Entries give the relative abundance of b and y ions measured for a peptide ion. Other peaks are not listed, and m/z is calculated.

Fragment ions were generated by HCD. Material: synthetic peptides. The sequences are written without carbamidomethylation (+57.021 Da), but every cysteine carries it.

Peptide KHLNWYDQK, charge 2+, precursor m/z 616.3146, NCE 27
552.267 = 100 "y8++" / 957.458 = 42 "b7" / 275.171 = 35 "y2" / 966.468 = 35 "y7" / 853.384 = 19 "y6" /
1103.527 = 18 "y8" / 266.161 = 14 "b2" / 147.113 = 11 "y1" / 379.245 = 10 "b3" / 1085.516 = 8 "b8" /
390.198 = 8 "y3" / 739.341 = 8 "y5" / 553.262 = 7 "y4" / 842.431 = 5 "b6" / 679.367 = 5 "b5" /
543.262 = 4 "b8++" / 479.233 = 3 "b7++" / 493.288 = 2 "b4"

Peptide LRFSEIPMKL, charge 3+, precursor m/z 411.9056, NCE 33
633.336 = 100 "b5" / 260.197 = 32 "y2" / 488.290 = 32 "y4" / 244.649 = 17 "y4++" / 504.293 = 13 "b4" /
391.237 = 13 "y3" / 270.192 = 8 "b2" / 132.102 = 8 "y1"

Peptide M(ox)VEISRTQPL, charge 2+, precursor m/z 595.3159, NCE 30
943.521 = 100 "y8" / 229.155 = 95 "y2" / 961.477 = 63 "b8" / 814.478 = 46 "y7" / 701.394 = 40 "y6" /
247.111 = 33 "b2" / 376.154 = 32 "b3" / 1042.589 = 13 "y9" / 481.242 = 7 "b8++" / 614.362 = 7 "y5" /
833.419 = 5 "b7" / 732.371 = 4 "b6" / 489.238 = 3 "b4" / 132.102 = 2 "y1" / 417.213 = 1 "b7++" /
529.769 = 1 "b9++" / 357.213 = 1 "y3"

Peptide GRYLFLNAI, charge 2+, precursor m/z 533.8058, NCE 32
864.473 = 100 "b7" / 637.346 = 95 "b5" / 750.430 = 62 "b6" / 132.102 = 40 "y1" / 935.510 = 32 "b8" /
203.139 = 32 "y2" / 490.277 = 28 "b4" / 468.259 = 14 "b8++" / 214.130 = 6 "b2" / 377.193 = 6 "b3" /
317.182 = 4 "y3" / 319.176 = 3 "b5++" / 375.719 = 3 "b6++" / 432.740 = 2 "b7++"

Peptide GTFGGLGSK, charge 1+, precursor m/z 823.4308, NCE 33
291.166 = 100 "y3" / 518.293 = 68 "y6" / 665.362 = 52 "y7" / 404.250 = 44 "y4" / 461.272 = 42 "y5" /
234.145 = 19 "y2" / 147.113 = 14 "y1" / 420.188 = 11 "b5" / 766.409 = 8 "y8" / 533.272 = 7 "b6" /
677.325 = 5 "b8" / 363.166 = 5 "b4" / 590.293 = 4 "b7" / 306.145 = 2 "b3" / 159.076 = 2 "b2"